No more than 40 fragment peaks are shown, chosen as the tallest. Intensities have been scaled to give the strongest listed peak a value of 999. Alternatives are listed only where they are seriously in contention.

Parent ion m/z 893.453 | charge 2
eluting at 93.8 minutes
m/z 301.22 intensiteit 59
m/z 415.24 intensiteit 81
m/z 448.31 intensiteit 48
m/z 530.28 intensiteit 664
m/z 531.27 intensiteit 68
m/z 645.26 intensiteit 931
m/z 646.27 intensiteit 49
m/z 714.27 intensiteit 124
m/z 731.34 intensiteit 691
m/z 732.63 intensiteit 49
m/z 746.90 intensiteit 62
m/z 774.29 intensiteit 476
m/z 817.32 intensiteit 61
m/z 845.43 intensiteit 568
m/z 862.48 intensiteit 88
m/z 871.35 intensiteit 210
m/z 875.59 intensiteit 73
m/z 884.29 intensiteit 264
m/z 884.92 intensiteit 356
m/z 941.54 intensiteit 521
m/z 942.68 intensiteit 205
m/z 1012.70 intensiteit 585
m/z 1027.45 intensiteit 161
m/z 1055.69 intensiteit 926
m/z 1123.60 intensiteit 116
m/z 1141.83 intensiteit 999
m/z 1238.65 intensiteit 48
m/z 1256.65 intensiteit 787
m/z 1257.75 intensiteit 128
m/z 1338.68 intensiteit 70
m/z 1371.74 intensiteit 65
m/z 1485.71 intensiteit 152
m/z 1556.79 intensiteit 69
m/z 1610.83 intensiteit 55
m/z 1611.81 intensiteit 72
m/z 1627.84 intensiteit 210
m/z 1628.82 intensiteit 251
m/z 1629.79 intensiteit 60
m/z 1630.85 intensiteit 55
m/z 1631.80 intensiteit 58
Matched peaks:
- 301.22: b1+
- 415.24: b2+
- 448.31: y4+
- 530.28: b3+
- 531.27: b3+ isotope
- 645.26: b4+
- 646.27: b4+ isotope
- 714.27: y6-NH3+
- 731.34: y6+
- 774.29: b5+
- 817.32: a6+
- 845.43: b6+
- 884.92: p-H2O++
- 941.54: y8+
- 942.68: y8+ isotope
- 1012.70: y9+
- 1027.45: a8+
- 1055.69: b8+
- 1123.60: y10-H2O+
- 1141.83: y10+
- 1238.65: y11-H2O+
- 1256.65: y11+
- 1257.75: y11+ isotope
- 1338.68: b10+
- 1371.74: y12+
- 1485.71: y13+
- 1611.81: b13+
Shortlist:
* (+229.16)-ANDDEAPIPWTATR - very high, 99%
Calculated monoisotopic mass: 1784.8896 Da
Explained intensity: 86%
Cleavages seen: 9 of 13
Source protein: Ectonucleoside triphosphate diphosphohydrolase 3 (PAPYR_10223, A0ABQ8U6D5)
Protein positions: 507-520
Stretches of unproven order: P7-I8, P9-W10, T11-T13

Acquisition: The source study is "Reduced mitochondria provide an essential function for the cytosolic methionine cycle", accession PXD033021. Sample source (organism): Paratrimastix pyriformis. Experimental condition: material: cells; tmt channels: differential centrifugation subcellular fractions (LOPIT). The proteins were cleaved with trypsin. The instrument in this experiment was Orbitrap Fusion; ions were fragmented by CID. Fragment masses are of low resolution, good to about 0.5 m/z.